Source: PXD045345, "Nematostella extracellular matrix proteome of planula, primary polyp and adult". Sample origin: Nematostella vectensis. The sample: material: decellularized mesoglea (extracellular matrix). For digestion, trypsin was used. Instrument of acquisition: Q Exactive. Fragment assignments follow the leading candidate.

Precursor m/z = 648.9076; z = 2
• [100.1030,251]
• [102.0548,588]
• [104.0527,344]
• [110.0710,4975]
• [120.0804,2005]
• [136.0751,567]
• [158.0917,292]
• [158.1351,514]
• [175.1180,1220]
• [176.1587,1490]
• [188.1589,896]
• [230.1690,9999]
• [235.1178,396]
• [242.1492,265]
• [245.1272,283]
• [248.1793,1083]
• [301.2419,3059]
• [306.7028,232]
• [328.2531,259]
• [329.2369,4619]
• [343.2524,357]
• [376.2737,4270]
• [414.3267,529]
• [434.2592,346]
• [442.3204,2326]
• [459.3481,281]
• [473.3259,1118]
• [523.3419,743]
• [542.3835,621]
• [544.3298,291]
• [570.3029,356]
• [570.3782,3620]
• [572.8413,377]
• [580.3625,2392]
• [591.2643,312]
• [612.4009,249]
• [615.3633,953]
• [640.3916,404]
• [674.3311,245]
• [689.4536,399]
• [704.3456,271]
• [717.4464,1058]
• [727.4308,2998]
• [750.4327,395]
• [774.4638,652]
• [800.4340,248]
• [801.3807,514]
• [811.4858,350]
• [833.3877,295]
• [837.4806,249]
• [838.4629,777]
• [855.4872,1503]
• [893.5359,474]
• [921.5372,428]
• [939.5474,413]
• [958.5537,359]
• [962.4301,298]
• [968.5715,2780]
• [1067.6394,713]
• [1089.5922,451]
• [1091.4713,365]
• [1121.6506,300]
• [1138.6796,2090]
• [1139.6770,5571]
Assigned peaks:
mz,ion
120.08,immonium F
230.17,whole tag
242.15,internal-LQ
301.24,a1
329.24,b1
376.27,y1
414.33,a2
442.32,b2
523.34,y2
542.38,a3
570.38,b3
580.36,y3
640.39,p-NH3++
689.45,a4
717.45,b4
727.43,y4
774.46,b5
838.46,y5-NH3
855.49,y5
893.54,a6
921.54,b6
968.57,y6
Peptide matches: {"(+229.16)-VLQFGFK(+229.16)": "near certain"}
Elemental formula: C58[13C]8H103N11[15N]2O13 | Mass error: -0.1 ppm | Matched intensity: 60% | Cleavages seen: 6 of 6 | From protein: Myotubularin phosphatase domain-containing protein (NEMVEDRAFT_v1g189208, A7SFD9) | Position in protein: 114-120 | Species: Nematostella vectensis | Order not fixed by the main ion series: none